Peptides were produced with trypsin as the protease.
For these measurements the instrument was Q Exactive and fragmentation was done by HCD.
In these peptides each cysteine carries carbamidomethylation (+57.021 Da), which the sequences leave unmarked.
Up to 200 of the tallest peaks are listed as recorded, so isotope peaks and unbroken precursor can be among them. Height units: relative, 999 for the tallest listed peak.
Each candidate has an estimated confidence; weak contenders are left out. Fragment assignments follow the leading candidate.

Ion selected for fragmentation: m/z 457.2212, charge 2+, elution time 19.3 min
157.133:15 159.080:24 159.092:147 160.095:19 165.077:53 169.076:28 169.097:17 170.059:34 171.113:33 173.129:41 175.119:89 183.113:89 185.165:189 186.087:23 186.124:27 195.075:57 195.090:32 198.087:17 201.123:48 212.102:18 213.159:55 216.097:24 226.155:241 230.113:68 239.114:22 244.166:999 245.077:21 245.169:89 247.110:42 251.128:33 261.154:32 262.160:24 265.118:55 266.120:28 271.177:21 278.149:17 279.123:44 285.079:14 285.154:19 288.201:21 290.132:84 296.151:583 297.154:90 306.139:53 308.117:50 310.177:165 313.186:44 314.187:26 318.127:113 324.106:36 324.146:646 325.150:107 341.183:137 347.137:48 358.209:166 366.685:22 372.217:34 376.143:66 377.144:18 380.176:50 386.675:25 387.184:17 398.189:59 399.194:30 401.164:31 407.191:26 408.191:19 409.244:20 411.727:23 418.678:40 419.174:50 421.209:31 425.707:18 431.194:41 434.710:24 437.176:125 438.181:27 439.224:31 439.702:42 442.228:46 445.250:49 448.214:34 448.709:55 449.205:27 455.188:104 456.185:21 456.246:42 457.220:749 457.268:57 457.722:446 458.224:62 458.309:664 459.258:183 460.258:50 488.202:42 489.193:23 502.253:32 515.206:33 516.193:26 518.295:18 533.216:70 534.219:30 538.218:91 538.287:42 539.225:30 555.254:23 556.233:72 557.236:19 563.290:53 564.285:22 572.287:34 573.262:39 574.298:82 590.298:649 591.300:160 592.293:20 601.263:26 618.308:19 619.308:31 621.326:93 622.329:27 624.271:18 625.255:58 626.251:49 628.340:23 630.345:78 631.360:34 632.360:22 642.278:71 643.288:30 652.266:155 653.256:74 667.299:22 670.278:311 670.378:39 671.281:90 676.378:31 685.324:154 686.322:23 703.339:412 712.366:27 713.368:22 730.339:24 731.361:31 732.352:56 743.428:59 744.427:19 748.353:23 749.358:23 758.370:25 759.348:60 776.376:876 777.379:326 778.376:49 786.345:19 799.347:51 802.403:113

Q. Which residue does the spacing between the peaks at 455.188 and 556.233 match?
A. Between the peaks lies a gap of 101.045, matching threonine (T), for which the residue mass is 101.048.

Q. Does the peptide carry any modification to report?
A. No, none.

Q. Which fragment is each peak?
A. y2+ = 244.17, y6+ = 776.38, parent++ = 457.22, y5+ = 590.30, b2+ = 324.15, a2+ = 296.15, parent++ M+1 = 457.72, y6+ M+1 = 777.38, b5+ = 670.28, y2-H2O+ = 226.16, y4+ = 459.26, y3+ = 358.21, y5+ M+1 = 591.30, b5-H2O+ = 652.27, immonium W = 159.09, y3-NH3+ = 341.18, b3-H2O+ = 437.18, WM internal = 318.13, b2+ M+1 = 325.15, b3+ = 455.19, b4-H2O+ = 538.22, a2+ M+1 = 297.15, b5+ M+1 = 671.28, y2+ M+1 = 245.17, WM-CO internal = 290.13, b5-NH3+ = 653.26, b4+ = 556.23, WMTN internal = 533.22, parent++ M+2 = 458.22, y6-NH3+ = 759.35, parent-NH3++ = 448.71, b2-H2O+ = 306.14, WMT internal = 419.17, y4+ M+1 = 460.26, y6-NH3++ = 380.18, y6+ M+2 = 778.38, MTN internal = 347.14, y4-NH3+ = 442.23, y5-H2O+ = 572.29, parent-H2O++ = 448.21, WMT-H2O internal = 401.16, b4-H2O+ M+1 = 539.23, WMTN internal M+1 = 534.22, b3-H2O+ M+1 = 438.18, y6-H2O+ = 758.37, TN internal = 216.10, b4+ M+1 = 557.24, immonium W M+1 = 160.10, NP internal = 212.10, TN-H2O internal = 198.09

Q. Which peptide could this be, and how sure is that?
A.
1. HWMTNPK: confident

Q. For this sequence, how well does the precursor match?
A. The calculated m/z is 457.2211, so the error is +0.3 ppm.